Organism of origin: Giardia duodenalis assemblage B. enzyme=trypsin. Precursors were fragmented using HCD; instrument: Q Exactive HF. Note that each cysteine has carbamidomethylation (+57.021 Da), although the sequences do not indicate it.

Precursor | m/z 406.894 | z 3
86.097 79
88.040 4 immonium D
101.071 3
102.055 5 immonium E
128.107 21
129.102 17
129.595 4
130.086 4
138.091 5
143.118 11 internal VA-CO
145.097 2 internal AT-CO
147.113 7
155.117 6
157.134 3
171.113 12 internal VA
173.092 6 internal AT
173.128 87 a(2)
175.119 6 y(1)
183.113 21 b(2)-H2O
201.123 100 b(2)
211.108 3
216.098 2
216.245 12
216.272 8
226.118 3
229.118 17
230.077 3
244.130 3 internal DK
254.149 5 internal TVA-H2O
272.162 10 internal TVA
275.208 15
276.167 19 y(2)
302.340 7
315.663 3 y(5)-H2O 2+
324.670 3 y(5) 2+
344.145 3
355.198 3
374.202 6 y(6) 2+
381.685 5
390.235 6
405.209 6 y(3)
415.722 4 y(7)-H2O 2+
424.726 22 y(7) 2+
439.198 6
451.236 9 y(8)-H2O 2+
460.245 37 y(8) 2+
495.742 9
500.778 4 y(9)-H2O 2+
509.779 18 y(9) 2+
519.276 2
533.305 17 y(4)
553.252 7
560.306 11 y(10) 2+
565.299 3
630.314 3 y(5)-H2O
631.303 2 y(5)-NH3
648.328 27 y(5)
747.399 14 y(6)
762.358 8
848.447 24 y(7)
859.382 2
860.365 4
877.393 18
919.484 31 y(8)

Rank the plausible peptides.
{"VTVATVDKETR": "high, 99%"}
Probably mixed in: LDLDNEEDKK (3+), giving 147.113 [y(1)], 229.118 [b(2)], 275.208 [y(2)], 390.235 [y(3)], 519.276 [y(4)], 762.358 [y(6)], 877.393 [y(7)]